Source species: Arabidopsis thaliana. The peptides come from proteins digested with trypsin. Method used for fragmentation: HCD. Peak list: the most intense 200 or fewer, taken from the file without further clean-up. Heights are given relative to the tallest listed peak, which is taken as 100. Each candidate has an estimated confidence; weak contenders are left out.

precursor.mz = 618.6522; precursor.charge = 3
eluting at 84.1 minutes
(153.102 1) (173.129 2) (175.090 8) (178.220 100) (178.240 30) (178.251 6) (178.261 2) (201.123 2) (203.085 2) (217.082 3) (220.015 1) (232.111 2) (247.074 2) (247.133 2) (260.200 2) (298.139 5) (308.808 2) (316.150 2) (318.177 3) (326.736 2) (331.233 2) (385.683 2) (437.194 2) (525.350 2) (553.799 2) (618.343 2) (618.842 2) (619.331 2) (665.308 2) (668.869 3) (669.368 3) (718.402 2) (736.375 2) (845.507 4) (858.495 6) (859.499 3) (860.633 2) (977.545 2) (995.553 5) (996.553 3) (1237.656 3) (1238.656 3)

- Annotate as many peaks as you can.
  a2 (175.090), b2 (203.085), y2 (260.200), y3 (331.233), y10-NH3^2+ (553.799), y12^2+ (668.869), y12^2+ iso1 (669.368), y13^2+ (718.402), y8 (858.495), y8 iso1 (859.499), y9-H2O (977.545), y9 (995.553), y9 iso1 (996.553), y11 (1237.656), y11 iso1 (1238.656)

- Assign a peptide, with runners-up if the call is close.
  AMDTVVNQHGLDIEALK (0.99)

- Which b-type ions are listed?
  b2.

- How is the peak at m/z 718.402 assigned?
  The signal at m/z 718.402 corresponds to y13^2+, namely the last 13 residues (VVNQHGLDIEALK), charge 2+.

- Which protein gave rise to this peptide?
  Chromatin structure-remodeling complex protein SYD (SYD, F4IHS2), residues 58 to 74; the same sequence is also encoded elsewhere (other genes: 4).